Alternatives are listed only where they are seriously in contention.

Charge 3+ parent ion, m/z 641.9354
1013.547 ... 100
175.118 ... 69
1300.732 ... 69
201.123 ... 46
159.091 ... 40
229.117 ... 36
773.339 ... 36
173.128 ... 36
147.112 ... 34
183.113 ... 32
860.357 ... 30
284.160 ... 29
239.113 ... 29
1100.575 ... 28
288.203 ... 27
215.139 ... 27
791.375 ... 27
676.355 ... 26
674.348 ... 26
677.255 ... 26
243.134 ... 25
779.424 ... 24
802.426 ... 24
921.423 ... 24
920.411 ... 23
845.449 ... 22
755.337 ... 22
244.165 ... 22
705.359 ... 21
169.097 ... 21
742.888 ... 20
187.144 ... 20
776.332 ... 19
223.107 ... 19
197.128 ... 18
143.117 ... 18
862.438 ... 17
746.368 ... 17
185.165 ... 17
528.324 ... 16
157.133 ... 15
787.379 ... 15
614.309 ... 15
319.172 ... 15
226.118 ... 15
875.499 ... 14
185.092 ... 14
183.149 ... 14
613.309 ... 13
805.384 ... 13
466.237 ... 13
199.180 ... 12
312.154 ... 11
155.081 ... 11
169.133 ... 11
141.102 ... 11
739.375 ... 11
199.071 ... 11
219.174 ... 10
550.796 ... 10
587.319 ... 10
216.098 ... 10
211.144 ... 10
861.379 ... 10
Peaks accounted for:
- y1, 175.118
- y3, 319.172
- y4, 466.237
- y5, 613.309
- b5, 677.255
- y6-H2O, 755.337
- y6, 773.339
- b6, 776.332
- y7, 860.357
Peptide candidates: {"HFNYDVC(cam)QSC(cam)FFSGR": 0.99}
Calculated mass: 1922.7828 Da
Share of listed intensity explained: 16%
Bonds covered: 8 of 14
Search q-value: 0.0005
Source protein: Utrophin (UTRN, P46939)
Position in protein: 3088-3102
Observed mass: 1922.784 Da

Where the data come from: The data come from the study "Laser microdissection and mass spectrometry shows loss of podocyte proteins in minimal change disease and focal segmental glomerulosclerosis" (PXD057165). The sample was prepared from Homo sapiens. The sample: material: kidney glomeruli (laser-microdissected, FFPE biopsy); clinical group: membranous nephropathy. Cleavage enzyme: trypsin. Acquired on Q Exactive.